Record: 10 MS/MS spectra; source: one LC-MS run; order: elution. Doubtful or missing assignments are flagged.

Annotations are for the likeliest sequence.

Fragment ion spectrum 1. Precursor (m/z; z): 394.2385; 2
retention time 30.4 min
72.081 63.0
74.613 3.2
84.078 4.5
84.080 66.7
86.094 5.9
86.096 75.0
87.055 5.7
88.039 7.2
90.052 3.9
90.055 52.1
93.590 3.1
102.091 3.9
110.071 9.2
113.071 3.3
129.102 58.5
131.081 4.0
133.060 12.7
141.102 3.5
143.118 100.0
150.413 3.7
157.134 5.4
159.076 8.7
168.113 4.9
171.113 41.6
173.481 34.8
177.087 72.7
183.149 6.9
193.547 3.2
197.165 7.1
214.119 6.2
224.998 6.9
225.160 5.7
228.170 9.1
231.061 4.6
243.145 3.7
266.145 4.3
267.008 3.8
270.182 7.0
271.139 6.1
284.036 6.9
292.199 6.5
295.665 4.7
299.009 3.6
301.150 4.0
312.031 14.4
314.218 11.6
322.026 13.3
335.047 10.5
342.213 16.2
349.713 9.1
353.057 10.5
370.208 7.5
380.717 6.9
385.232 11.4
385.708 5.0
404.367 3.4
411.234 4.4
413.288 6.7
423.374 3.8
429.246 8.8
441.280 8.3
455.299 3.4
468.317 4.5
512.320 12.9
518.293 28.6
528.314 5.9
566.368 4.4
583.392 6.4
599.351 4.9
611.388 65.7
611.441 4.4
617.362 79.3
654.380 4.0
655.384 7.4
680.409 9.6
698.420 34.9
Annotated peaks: 72.08 Imm-V, 84.08 Imm-K-17, 86.10 Imm-L/I, 90.06 y1, 143.12 a2, 159.08 y2-18, 171.11 b2, 177.09 y2, 214.12 int. GGV, 228.17 int. VK, 243.15 int. KGG, 270.18 b3, 301.15 int. GGVS, 342.21 int. VKGG, 349.71 b8^2, 385.23 p-18^2, 455.30 b5, 512.32 b6, 518.29 y6, 583.39 a7, 599.35 y7-18, 611.39 b7, 617.36 y7, 680.41 b8-18, 698.42 b8
Best candidate: GLVKGGVSA, 0.99
Modified residues: none
Elemental formula: C34H62N10O11
Monoisotopic mass: 786.4600 Da
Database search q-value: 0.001

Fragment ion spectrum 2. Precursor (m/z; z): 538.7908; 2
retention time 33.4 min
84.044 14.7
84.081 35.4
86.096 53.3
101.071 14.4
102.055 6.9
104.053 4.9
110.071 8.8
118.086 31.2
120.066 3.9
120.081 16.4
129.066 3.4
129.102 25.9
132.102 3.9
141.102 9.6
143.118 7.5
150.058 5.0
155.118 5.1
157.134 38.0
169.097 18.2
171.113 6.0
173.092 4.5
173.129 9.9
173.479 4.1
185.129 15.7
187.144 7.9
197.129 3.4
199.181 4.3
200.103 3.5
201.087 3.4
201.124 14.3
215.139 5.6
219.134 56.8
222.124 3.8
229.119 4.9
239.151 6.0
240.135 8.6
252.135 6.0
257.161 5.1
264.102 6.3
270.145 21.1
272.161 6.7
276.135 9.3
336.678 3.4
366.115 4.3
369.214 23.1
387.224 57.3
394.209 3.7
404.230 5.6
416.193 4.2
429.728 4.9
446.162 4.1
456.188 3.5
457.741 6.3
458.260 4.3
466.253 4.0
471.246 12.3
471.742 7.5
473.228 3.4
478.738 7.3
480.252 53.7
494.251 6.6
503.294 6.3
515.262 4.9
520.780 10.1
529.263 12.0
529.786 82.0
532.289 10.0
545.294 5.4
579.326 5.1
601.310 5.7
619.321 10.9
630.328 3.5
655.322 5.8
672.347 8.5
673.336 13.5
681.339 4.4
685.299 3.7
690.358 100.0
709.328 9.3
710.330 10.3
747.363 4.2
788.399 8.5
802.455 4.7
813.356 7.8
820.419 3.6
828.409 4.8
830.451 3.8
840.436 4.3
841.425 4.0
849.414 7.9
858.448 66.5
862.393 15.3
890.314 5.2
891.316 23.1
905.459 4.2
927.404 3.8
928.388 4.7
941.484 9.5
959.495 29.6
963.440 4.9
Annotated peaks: 84.04 Imm-Q-17, 84.08 Imm-K-17, 101.07 Imm-Q, 118.09 y1, 120.08 Imm-F, 141.10 int. AP-28, 169.10 int. AP, 173.09 int. AT, 201.12 y2-18, 219.13 y2, 239.15 b2-18, 240.14 b2-17, 252.14 int. PAT-18, 257.16 b2, 270.15 int. PAT, 272.16 y3-18, 276.14 int. QF, 336.68 b6-18^2, 369.21 y4-18, 387.22 y4, 394.21 b7^2, 404.23 b3, 429.73 b8^2, 458.26 y5, 471.25 b9-18^2, 471.74 b9-17^2, 480.25 b9^2, 515.26 b4-17, 529.79 p-18^2, 532.29 b4, 545.29 y6, 601.31 b5-18, 619.32 b5, 672.35 b6-18, 673.34 b6-17, 690.36 b6, 820.42 y8, 830.45 a8, 840.44 b8-18, 841.43 b8-17, 858.45 b8, 941.48 b9-18, 959.50 b9
Best candidate: KQFQSAPATV, 0.99
Modified residues: none
Elemental formula: C48H77N13O15
Monoisotopic mass: 1075.5662 Da
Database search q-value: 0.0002

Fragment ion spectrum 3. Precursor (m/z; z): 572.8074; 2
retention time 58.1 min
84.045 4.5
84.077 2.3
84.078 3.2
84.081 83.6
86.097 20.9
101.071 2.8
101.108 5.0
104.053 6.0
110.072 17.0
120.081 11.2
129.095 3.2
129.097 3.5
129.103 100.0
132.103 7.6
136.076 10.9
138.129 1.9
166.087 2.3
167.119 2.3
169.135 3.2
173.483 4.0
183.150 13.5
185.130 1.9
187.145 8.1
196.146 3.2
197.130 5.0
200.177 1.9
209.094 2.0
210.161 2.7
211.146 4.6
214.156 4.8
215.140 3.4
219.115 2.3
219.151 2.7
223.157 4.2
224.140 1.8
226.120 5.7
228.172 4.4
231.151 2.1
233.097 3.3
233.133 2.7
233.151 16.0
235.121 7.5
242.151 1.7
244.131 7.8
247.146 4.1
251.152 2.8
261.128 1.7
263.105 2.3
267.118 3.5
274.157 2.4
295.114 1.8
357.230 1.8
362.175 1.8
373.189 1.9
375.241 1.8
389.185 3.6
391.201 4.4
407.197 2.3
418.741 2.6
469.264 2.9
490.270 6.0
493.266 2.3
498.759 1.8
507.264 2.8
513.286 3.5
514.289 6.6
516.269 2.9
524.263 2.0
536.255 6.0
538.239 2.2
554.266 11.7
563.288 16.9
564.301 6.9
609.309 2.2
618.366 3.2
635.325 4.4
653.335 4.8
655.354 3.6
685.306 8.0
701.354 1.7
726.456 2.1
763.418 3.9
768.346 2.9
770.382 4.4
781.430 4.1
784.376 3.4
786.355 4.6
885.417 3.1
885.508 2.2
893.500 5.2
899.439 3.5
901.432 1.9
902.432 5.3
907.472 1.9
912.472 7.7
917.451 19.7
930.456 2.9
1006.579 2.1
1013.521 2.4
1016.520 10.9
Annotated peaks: 84.08 Imm-K-17, 86.10 Imm-L/I, 101.11 a1, 104.05 Imm-M, 120.08 Imm-F, 132.10 y1, 136.08 Imm-Y, 200.18 a2, 210.16 b2-18, 211.15 b2-17, 215.14 y2-18, 228.17 b2, 233.15 y2, 357.23 b3-18, 362.18 int. VFD, 375.24 b3, 391.20 int. FDK, 407.20 int. DKY, 490.27 b4, 507.26 b8^2, 538.24 int. DKYM, 554.27 int. FDKY, 564.30 p-17^2, 618.37 b5, 655.35 y5, 763.42 b6-18, 770.38 y6, 781.43 b6, 899.44 y7-18, 912.47 b7, 917.45 y7, 1013.52 b8, 1016.52 y8
Best candidate: KVFDKYMTI, 0.99
Modified residues: none
Elemental formula: C54H85N11O14S
Monoisotopic mass: 1143.5998 Da
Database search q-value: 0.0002

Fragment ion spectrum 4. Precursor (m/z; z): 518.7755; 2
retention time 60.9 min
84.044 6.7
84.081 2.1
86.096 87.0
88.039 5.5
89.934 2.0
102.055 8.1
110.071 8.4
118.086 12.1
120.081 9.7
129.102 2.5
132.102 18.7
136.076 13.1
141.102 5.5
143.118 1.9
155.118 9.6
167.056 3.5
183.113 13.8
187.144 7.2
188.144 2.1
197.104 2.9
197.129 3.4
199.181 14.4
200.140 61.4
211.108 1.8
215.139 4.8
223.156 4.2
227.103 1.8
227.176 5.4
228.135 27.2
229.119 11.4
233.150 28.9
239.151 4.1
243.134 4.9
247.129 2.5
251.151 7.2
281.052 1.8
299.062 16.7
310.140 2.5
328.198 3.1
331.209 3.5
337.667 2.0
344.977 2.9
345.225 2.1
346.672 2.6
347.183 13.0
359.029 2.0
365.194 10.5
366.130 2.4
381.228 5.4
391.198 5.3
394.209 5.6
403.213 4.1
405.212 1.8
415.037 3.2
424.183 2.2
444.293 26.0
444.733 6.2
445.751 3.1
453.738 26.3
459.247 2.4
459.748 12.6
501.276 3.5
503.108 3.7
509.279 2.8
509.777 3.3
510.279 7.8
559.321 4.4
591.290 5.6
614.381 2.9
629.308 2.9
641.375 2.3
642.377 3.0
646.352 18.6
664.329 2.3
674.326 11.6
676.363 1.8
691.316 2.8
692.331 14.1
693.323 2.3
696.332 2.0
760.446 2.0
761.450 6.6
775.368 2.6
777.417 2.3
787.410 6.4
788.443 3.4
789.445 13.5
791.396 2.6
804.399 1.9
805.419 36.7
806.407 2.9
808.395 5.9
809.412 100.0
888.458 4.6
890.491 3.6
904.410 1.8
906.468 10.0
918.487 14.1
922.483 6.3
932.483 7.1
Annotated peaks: 86.10 Imm-L/I, 88.04 Imm-D, 132.10 y1, 136.08 Imm-Y, 200.14 a2, 211.11 b2-17, 228.14 b2, 328.20 y3-17, 345.23 y3, 366.13 int. YSD, 391.20 b3, 405.21 y7^2, 444.29 y4, 559.32 y5, 646.35 y6, 664.33 a6, 692.33 b6, 809.41 y7
Best candidate: NIYSDVRGL, 0.99
Modified residues: none
Elemental formula: C45H73N13O15
Monoisotopic mass: 1035.5349 Da
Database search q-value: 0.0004
Probable second peptide in the scan: HLNPETITI, 2+, precursor 519.29. Ions: 233.15 y2, 251.15 b2, 365.19 b3, 591.29 b5, 805.42 b7, 906.47 b8

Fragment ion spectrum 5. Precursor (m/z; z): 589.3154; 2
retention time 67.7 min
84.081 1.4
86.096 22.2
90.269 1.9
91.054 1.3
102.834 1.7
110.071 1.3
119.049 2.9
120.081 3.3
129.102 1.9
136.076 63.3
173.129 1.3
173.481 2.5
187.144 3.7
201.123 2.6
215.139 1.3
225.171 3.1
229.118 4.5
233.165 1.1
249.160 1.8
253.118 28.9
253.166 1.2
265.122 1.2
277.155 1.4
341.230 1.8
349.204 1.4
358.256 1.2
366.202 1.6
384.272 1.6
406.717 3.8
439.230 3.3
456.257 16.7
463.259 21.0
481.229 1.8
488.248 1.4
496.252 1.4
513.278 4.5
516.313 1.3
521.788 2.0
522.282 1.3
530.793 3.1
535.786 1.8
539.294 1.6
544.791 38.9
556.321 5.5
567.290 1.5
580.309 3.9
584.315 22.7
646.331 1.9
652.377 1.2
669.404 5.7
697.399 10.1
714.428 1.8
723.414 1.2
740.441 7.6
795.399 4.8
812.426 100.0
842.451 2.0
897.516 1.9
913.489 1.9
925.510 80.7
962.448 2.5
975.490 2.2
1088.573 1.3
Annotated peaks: 86.10 Imm-L/I, 136.08 Imm-Y, 201.12 int. ID-28, 229.12 int. ID, 249.16 int. LY-28, 253.12 y2, 253.17 b2-17, 277.16 int. LY, 341.23 b3, 349.20 b7^2, 366.20 y3, 406.72 b8^2, 439.23 b4-17, 456.26 b4, 463.26 b9^2, 481.23 y4, 496.25 b5-17, 513.28 b5, 535.79 b10-18^2, 544.79 b10^2, 556.32 a6, 567.29 b6-17, 580.31 p-18^2, 584.32 b6, 669.40 a7, 697.40 b7, 795.40 b8-17, 812.43 b8, 897.52 a9, 925.51 b9, 1088.57 b10
Best candidate: RLADGAIDLYA, 0.99
Modified residues: none
Elemental formula: C52H84N14O17
Monoisotopic mass: 1176.6139 Da
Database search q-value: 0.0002

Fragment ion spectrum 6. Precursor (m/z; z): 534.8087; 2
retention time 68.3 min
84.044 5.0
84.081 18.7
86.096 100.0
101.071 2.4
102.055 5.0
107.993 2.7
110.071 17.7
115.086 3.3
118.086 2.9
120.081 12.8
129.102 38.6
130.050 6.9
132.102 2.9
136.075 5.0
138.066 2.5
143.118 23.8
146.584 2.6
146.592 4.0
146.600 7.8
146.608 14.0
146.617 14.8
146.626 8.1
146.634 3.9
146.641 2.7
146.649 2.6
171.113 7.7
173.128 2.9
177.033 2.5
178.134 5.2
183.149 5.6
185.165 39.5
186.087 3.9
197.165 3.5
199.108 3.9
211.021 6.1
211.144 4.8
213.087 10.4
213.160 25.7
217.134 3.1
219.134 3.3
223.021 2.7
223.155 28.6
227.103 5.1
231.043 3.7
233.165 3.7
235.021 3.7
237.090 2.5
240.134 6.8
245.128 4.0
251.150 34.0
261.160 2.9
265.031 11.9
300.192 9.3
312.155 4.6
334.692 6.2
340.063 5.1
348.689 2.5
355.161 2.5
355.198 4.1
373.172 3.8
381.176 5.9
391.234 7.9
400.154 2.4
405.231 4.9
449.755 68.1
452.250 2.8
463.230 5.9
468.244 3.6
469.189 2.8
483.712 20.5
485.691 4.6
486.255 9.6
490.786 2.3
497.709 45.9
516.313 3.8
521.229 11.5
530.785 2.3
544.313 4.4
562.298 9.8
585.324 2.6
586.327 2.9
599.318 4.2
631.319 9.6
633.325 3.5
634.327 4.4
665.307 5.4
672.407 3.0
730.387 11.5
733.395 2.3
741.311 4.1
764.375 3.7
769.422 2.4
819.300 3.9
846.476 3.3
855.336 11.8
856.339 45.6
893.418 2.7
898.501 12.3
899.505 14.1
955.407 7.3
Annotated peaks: 84.04 Imm-E-18, 84.08 Imm-K-17, 86.10 Imm-L/I, 102.06 Imm-E, 120.08 Imm-F, 143.12 a2, 171.11 b2, 300.19 y3, 355.20 int. PEK, 449.76 y8^2, 452.25 int. PEKP, 544.31 y5, 599.32 int. PEKPF, 672.41 y6, 769.42 b7, 898.50 y8
Best candidate: GLPEKPFPLA, 0.80; or another sequence or form, 0.20

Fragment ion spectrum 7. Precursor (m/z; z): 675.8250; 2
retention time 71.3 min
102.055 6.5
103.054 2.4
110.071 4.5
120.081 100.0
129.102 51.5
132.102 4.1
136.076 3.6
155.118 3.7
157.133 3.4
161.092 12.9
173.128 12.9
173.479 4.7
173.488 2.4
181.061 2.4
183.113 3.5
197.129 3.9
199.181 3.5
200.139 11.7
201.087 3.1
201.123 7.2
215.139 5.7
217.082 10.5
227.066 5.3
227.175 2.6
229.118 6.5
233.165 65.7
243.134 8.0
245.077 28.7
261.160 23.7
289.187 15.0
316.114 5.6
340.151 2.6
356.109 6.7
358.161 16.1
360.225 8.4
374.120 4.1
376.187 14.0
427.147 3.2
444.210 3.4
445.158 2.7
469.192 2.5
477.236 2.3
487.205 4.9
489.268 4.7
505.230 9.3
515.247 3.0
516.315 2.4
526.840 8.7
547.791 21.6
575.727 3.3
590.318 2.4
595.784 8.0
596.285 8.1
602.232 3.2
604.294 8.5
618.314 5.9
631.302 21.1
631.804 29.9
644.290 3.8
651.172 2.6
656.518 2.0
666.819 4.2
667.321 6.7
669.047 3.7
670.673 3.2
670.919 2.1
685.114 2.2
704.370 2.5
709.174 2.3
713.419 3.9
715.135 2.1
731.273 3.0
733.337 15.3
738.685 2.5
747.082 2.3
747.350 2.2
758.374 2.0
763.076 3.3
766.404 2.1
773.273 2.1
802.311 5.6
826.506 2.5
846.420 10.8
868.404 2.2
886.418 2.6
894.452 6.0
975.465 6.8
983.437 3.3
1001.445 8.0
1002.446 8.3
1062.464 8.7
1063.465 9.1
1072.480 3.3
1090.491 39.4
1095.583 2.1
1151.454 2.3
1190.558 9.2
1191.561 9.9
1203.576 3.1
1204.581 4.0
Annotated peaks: 102.06 Imm-E, 120.08 Imm-F, 161.09 y2, 200.14 int. AK, 201.09 int. EA, 201.12 int. LD-28, 215.14 int. EL-28, 217.08 int. DE-28, 227.07 int. DE-18, 229.12 int. LD, 233.17 a2, 243.13 int. EL, 245.08 int. DE, 261.16 b2, 289.19 y3, 316.11 int. DEA, 340.15 int. LDE-18, 356.11 int. EDE-18, 358.16 int. LDE, 360.23 y4, 374.12 int. EDE, 376.19 b3, 444.21 int. DEAK, 445.16 int. EDEA, 477.24 a4, 487.21 int. DELE, 489.27 y5, 505.23 b4, 590.32 a5, 595.78 b10^2, 596.29 b10^2 M+1, 604.29 y6, 618.31 b5, 631.30 b11^2, 631.80 b11^2 M+1, 666.82 p-18^2, 667.32 p-18^2 M+1, 733.34 y7, 747.35 b6, 846.42 y8, 975.47 y9, 1062.46 b9, 1063.47 b9 M+1, 1072.48 y10-18, 1090.49 y10, 1190.56 b10, 1191.56 b10 M+1, 1203.58 y11, 1204.58 y11 M+1
Best candidate: FLDELEDEAKAA, 0.99
Modified residues: none
Elemental formula: C59H91N13O23
Monoisotopic mass: 1349.6351 Da
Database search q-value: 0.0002

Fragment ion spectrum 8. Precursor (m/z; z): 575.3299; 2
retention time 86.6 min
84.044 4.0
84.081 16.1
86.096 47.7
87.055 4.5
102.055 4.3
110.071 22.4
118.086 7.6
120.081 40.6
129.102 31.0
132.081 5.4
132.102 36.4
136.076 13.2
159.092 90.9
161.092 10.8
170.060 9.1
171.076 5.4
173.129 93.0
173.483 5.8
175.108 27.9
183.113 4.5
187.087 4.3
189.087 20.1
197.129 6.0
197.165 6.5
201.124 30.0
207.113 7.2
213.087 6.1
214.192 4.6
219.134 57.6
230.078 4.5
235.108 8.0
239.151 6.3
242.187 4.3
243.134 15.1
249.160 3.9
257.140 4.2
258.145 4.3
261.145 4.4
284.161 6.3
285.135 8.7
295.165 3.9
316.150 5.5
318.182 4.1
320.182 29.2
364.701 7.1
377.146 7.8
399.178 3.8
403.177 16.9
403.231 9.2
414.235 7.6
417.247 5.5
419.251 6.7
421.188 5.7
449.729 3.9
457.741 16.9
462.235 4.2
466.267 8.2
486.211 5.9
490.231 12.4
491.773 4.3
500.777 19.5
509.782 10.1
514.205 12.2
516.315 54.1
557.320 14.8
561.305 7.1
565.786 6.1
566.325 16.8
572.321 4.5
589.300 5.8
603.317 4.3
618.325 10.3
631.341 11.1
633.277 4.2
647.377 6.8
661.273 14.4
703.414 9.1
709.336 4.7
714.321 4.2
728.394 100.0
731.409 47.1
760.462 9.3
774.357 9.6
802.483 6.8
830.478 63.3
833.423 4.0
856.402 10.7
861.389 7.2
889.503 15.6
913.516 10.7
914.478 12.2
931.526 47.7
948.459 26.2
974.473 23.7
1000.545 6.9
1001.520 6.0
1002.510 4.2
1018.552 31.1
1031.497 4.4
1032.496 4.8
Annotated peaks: 84.08 Imm-K-17, 86.10 Imm-L/I, 120.08 Imm-F, 132.10 y1, 201.12 y2-18, 214.19 a2, 219.13 y2, 242.19 b2, 318.18 int. FGL, 320.18 y3, 377.15 int. GDFG, 414.24 b4, 417.25 int. FGLV, 419.25 y4, 466.27 b9^2, 500.78 b10-18^2, 509.78 b10^2, 561.31 b5, 566.33 p-18^2, 618.33 b6, 703.41 a7, 731.41 b7, 802.48 a8, 830.48 b8, 913.52 b9-18, 931.53 b9, 1000.55 b10-18, 1018.55 b10
Best candidate: KIGDFGLVTSL, 0.99
Modified residues: none
Elemental formula: C53H88N12O16
Monoisotopic mass: 1148.6441 Da
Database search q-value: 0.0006
Probable second peptide in the scan: SLDNFHFIGV, 2+, precursor 574.79. Ions: 118.09 y1, 175.11 y2, 316.15 b3, 572.32 y5, 714.32 b6, 861.39 b7, 948.46 y8, 974.47 b8, 1031.50 b9

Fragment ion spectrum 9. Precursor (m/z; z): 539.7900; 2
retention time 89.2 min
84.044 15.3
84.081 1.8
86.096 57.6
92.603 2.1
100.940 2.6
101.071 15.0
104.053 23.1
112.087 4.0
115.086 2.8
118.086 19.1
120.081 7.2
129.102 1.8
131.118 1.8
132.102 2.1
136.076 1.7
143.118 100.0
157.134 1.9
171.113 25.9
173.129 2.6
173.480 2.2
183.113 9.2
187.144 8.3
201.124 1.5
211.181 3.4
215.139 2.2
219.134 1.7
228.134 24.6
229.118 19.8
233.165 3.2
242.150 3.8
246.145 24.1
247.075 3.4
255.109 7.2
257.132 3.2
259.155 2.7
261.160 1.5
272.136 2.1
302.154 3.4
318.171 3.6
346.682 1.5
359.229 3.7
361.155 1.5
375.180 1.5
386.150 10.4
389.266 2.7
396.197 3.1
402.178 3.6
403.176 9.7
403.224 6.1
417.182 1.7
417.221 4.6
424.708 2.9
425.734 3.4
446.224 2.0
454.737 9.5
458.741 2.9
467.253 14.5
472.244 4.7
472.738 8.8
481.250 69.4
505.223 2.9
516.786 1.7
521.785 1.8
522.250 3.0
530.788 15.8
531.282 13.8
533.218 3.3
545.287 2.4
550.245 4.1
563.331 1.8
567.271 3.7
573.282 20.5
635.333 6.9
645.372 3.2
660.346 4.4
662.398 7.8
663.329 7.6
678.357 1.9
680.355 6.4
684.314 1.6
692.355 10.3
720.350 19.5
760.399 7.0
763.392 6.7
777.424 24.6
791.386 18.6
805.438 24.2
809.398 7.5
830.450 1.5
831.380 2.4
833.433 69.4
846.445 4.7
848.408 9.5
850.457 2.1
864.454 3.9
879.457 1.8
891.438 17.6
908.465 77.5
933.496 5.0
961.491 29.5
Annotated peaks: 84.04 Imm-Q-17, 86.10 Imm-L/I, 101.07 Imm-Q, 104.05 Imm-M, 112.09 Imm-R-17, 118.09 y1, 120.08 Imm-F, 143.12 a2, 171.11 b2, 228.13 y2-18, 229.12 y2-17, 233.17 int. FL-28, 242.15 int. LQ, 246.15 y2, 247.08 int. MD, 261.16 int. FL, 272.14 int. DR, 302.15 b3, 359.23 y3, 403.18 int. MDR, 417.18 b4, 417.22 b7^2, 446.22 y7-17^2, 454.74 y7^2, 472.24 b8-18^2, 472.74 b8-17^2, 481.25 b8^2, 530.79 p-18^2, 531.28 p-17^2, 545.29 a5, 550.25 int. MDRF, 573.28 b5, 645.37 y5-17, 662.40 y5, 692.36 a6, 720.35 b6, 760.40 y6-17, 777.42 y6, 805.44 a7, 833.43 b7, 891.44 y7-17, 908.47 y7, 933.50 a8, 961.49 b8
Best candidate: GIMDRFLQV, 0.99
Modified residues: none
Elemental formula: C48H79N13O13S
Monoisotopic mass: 1077.5641 Da
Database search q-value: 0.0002

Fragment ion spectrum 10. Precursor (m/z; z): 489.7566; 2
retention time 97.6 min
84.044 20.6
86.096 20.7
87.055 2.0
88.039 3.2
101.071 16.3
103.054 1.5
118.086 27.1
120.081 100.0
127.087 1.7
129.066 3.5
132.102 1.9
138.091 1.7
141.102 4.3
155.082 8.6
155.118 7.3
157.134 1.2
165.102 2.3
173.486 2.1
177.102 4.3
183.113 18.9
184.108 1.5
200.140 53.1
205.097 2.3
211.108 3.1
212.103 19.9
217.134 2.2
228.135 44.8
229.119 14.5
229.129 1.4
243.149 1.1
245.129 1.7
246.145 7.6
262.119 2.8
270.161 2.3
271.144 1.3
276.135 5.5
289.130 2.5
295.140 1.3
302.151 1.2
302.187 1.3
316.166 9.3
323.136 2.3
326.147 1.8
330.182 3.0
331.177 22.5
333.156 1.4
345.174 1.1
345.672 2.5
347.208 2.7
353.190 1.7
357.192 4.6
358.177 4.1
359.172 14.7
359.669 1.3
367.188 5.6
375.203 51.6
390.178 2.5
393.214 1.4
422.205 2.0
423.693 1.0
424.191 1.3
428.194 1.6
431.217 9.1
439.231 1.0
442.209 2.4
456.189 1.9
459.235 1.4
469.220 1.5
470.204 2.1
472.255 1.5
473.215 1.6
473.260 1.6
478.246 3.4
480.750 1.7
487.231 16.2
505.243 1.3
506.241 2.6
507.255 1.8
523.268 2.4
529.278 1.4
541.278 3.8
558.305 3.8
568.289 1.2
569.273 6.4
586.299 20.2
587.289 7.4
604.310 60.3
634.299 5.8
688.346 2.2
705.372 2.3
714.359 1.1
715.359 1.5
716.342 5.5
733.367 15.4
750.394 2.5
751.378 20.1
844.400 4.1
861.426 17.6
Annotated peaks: 84.04 Imm-Q-17, 86.10 Imm-L/I, 87.06 a1, 101.07 Imm-Q, 118.09 y1, 120.08 Imm-F, 127.09 int. PG-28, 155.08 int. PG, 177.10 int. GF-28, 200.14 a2, 205.10 int. GF, 211.11 b2-17, 212.10 int. PGG, 217.13 int. FP-28, 228.14 b2, 229.12 y2-17, 245.13 int. FP, 246.15 y2, 262.12 int. GGF, 276.14 int. FQ, 302.15 int. FPG, 333.16 int. GFQ, 347.21 a3, 357.19 b3-18, 358.18 b3-17, 359.17 int. FPGG, 375.20 b3, 390.18 int. GGFQ, 393.21 y3, 472.26 b4, 480.75 p-18^2, 487.23 int. PGGFQ, 507.26 y5, 529.28 b5, 558.31 a6, 568.29 b6-18, 569.27 b6-17, 586.30 b6, 587.29 y6-17, 604.31 y6, 705.37 a7, 715.36 b7-18, 716.34 b7-17, 733.37 b7, 751.38 y7, 844.40 b8-17, 861.43 b8
Best candidate: NLFPGGFQV, 0.99
Modified residues: none
Elemental formula: C47H67N11O12
Monoisotopic mass: 977.4971 Da
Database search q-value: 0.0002

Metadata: The sample was taken from Homo sapiens. Conditions of this sample: run type: fraction series; strain: SK-N-MC expressing HLA-A*02:01; material: cells; health: Ewing sarcoma; treatment: interferon gamma; dose: 100 IU/mL; time: 24 h; extract: HLA class I peptides (bb7.2 immunoprecipitation); fraction: 1. Enzyme field: none; sample not digested. MS/MS on Orbitrap Fusion, fragmentation by HCD.